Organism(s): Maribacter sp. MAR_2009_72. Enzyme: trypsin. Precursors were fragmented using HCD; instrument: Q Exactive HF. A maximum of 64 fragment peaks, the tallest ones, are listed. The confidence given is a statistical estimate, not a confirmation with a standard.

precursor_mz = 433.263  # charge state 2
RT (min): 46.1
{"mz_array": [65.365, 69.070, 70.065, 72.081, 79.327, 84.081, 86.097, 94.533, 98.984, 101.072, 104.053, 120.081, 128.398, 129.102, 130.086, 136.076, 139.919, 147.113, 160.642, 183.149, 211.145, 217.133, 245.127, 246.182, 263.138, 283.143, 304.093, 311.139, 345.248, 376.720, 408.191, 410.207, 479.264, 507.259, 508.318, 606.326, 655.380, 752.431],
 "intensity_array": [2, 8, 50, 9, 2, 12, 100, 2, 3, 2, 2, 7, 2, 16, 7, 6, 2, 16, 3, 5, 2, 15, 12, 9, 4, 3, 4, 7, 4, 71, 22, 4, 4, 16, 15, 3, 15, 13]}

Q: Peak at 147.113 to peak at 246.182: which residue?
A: Measured gap 99.069 versus residue mass 99.068: a match to valine (V).

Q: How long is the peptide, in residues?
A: Its length is 7 residues.

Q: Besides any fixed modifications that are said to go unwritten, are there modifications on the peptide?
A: No modifications to list.

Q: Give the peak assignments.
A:
y1: 147.11
y2: 246.18
y3: 345.25
y4: 508.32
y5: 655.38
y6: 752.43
y6^2: 376.72
b2: 211.15
y1-H2O: 129.10
y1-NH3: 130.09
a2: 183.15
internal-PF-CO: 217.13
internal-PF: 245.13
internal-YV: 263.14
internal-FY-CO: 283.14
internal-FY: 311.14
internal-PFY: 408.19
internal-FYV: 410.21
internal-PFYV: 507.26
internal-PFYVV: 606.33
imm P: 70.07
imm V: 72.08
imm K-NH3: 84.08
imm L/I: 86.10
imm F: 120.08
imm Y: 136.08

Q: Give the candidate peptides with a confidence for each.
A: IPFYVVK
ID confidence: 0.99

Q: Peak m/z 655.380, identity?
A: Peak at m/z 655.380, assigned y5: the last 5 residues (FYVVK), charge 1+.